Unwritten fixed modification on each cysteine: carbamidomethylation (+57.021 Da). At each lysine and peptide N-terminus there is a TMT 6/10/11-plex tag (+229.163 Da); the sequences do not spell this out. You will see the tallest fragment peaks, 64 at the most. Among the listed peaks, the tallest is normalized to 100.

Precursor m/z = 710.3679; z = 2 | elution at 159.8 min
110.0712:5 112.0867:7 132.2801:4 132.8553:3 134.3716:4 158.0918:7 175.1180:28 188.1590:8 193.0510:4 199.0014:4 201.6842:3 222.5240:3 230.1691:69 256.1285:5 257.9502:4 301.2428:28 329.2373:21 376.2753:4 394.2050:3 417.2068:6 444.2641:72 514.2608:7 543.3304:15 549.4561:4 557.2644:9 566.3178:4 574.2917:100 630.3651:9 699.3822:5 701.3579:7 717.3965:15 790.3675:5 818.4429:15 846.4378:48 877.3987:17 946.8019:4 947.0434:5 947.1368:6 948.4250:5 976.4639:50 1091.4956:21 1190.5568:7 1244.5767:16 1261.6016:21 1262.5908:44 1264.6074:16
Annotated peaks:
175.12,y1
574.29,y6
790.37,y8
877.40,y9
976.46,y10
1091.50,y11
329.24,b1
444.26,b2
543.33,b3
630.37,b4
717.40,b5
846.44,b6
158.09,y1-17
557.26,y6-17
699.38,b5-18
301.24,a1
818.44,a6
701.36,precursor-18^2+
256.13,PGT internal
112.09,imm. R-17
230.17,tag ion
Putative peptide: VDVSSEPGTSGR
P(correct): 99%
Intensity explained: 74%
Bond coverage: 7 of 11
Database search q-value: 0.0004
Neutral mass: 1418.721 Da
Order not fixed by the main ion series: P7-G11

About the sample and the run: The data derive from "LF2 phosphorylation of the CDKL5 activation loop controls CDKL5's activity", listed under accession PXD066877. This sample is of Chlamydomonas reinhardtii origin. Sample details: method: TMT 6-plex, Q Exactive Plus. The protein sample was treated with trypsin for digestion. MS2 fragmentation method: HCD.